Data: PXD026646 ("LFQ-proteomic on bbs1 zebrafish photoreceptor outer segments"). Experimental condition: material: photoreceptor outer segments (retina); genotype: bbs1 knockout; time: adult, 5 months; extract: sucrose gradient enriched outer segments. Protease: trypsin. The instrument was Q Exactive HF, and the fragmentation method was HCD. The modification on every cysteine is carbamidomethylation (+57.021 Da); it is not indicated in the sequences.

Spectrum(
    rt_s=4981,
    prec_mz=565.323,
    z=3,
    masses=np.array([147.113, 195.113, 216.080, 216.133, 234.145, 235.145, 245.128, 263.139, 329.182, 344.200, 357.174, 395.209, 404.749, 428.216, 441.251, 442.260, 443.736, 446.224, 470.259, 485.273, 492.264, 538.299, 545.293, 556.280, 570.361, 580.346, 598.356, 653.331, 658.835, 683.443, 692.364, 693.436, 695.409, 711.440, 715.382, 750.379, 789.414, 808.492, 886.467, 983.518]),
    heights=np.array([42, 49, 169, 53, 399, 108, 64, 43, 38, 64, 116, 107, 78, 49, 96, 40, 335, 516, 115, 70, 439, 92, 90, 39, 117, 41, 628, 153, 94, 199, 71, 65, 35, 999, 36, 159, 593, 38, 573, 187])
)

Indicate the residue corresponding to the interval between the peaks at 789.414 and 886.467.
The gap is 97.053, which matches proline (P), residue mass 97.053.

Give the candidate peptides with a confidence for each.
1) KLDAGILPPPFVPDSK (99%)

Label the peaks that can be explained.
147.113,y_1
234.145,y_2
446.224,y_4
545.293,y_5
692.364,y_6
789.414,y_7
395.209,y_7 2+
886.467,y_8
443.736,y_8 2+
983.518,y_9
492.264,y_9 2+
485.273,b_5
598.356,b_6
711.440,b_7
808.492,b_8
404.749,b_8 2+
216.133,y_2-H2O
428.216,y_4-H2O
580.346,b_6-H2O
570.361,a_6
683.443,a_7
195.113,int. PP
245.128,int. PF
344.200,int. PFV
357.174,int. LDAG
441.251,int. PPFV
538.299,int. PPPFV
556.280,int. PFVPD
653.331,int. PPFVPD

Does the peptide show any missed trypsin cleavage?
The sequence shows 1: after K1.

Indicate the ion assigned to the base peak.
The annotation at m/z 711.440 is b_7, which stands for the first 7 residues (KLDAGIL), charge 1+.

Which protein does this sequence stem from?
G protein-coupled receptor kinase (grk1a, Q1XHM0), residues 463 to 478.

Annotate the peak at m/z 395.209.
m/z 395.209 is identified as y_7 2+, representing the last 7 residues (PFVPDSK), charge 2+.